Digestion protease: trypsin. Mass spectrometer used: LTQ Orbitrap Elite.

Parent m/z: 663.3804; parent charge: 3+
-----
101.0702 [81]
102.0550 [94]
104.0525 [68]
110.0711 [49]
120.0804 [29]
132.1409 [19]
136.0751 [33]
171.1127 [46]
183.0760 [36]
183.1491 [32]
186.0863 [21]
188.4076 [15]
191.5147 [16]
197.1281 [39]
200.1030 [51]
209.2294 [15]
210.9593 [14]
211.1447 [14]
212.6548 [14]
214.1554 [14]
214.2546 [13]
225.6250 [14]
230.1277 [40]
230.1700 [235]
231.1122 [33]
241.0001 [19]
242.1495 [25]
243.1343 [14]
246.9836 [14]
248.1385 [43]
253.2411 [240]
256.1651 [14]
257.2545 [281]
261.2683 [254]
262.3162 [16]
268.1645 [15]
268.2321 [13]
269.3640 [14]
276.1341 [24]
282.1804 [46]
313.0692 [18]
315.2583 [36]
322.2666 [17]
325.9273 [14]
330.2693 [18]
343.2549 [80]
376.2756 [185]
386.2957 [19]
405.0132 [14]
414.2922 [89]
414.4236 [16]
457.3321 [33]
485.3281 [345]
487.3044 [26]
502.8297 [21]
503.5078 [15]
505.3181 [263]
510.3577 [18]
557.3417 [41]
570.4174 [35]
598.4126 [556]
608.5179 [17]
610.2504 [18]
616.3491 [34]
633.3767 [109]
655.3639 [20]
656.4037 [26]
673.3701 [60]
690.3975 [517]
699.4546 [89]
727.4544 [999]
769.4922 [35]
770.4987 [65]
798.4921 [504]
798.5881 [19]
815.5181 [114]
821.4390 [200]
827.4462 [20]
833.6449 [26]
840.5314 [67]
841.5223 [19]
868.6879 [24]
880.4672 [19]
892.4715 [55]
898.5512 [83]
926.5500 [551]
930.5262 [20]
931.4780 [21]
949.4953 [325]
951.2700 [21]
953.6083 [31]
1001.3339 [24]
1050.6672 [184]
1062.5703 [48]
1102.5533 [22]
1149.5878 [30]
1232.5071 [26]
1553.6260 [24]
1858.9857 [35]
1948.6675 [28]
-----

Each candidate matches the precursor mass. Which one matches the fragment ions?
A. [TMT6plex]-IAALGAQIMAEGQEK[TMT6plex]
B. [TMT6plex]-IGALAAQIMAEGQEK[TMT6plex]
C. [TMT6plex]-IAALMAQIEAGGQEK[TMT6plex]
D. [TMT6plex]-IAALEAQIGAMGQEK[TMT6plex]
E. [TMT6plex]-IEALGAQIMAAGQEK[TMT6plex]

Answer: D

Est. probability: 99%
Assignments:
mz,ion
727.4544,b5
598.4126,b4
926.5500,b7
690.3975,y4
798.4921,b6
485.3281,b3
949.4953,y7
505.3181,y2
230.1700,intact tag
821.4390,y5
376.2756,y1
633.3767,y3
102.0550,imm E
414.2922,b2
898.5512,a7
101.0702,imm Q
343.2549,b1
104.0525,imm M
770.4987,a6
673.3701,y4-NH3
892.4715,y6
200.1030,int(AQ)
171.1127,int(IG)
315.2583,a1
570.4174,a4
616.3491,y3-NH3
457.3321,a3
487.3044,y2-H2O
242.1495,int(QI)
186.0863,int(GQ)
931.4780,y7-H2O
386.2957,a2
243.1343,int(LE)
214.1554,int(QI-CO)
256.1651,int(AAL)